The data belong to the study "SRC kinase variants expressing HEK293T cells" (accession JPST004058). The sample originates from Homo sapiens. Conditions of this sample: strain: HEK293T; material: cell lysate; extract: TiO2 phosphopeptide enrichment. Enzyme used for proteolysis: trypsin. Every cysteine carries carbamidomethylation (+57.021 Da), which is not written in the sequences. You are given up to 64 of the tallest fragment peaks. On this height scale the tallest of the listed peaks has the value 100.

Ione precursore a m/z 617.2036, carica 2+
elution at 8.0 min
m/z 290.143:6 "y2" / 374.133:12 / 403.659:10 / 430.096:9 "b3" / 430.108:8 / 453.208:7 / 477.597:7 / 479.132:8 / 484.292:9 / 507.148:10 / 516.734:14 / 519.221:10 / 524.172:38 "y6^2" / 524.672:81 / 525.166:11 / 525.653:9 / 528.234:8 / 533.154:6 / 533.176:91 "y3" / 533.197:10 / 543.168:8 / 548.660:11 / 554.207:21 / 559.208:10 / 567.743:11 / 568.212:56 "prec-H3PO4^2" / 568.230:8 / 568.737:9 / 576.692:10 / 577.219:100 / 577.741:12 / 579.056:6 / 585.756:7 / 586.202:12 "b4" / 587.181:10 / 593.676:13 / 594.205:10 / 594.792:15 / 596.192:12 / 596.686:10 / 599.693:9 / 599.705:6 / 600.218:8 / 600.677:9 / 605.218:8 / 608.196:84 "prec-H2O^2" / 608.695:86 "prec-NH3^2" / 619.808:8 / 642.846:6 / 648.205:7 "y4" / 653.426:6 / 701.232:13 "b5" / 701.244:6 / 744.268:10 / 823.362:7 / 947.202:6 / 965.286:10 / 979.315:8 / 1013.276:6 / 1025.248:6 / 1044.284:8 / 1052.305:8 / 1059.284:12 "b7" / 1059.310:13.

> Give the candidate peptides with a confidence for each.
{"GEY[+79.9663]RDY[+79.9663]DR": "firm"}